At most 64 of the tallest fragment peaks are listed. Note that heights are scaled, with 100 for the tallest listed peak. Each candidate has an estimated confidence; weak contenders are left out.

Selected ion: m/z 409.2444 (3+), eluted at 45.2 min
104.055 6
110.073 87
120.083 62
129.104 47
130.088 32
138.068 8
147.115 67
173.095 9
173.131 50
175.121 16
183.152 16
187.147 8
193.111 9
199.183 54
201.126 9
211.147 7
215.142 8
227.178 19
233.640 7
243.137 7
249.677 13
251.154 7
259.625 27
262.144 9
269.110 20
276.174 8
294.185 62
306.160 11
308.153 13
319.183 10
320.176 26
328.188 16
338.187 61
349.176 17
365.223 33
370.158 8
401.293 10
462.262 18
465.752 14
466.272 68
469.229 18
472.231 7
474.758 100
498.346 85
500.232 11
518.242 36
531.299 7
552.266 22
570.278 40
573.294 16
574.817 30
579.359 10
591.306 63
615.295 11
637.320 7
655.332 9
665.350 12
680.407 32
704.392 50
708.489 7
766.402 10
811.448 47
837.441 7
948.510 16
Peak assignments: 110.073 (imm(H)), 175.121 (y1), 249.677 (y4++), 259.625 (b5++), 306.160 (b3), 308.153 (b6++), 401.293 (y3), 498.346 (y4), 500.232 (b5-H2O), 518.242 (b5), 615.295 (b6), 708.489 (y6)
Potential peptides: {"PAHPDPLPILR": 0.99}
Monoisotopic mass: 1224.6979 Da | Mass error: +11.0 ppm | Explained intensity: 20% | Bonds covered: 6 of 10 | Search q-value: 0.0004 | Peptide ends: one end was not made by the enzyme | Order not shown by the fragments: P1-H3, P4-D5

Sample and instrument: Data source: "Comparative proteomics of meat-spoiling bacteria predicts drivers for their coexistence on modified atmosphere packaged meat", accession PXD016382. Sample details: material: bacterial cells; medium: meat simulation medium; time: exponential growth phase. The proteins had been digested by trypsin. How were the spectra acquired? On Q Exactive HF-X, using HCD.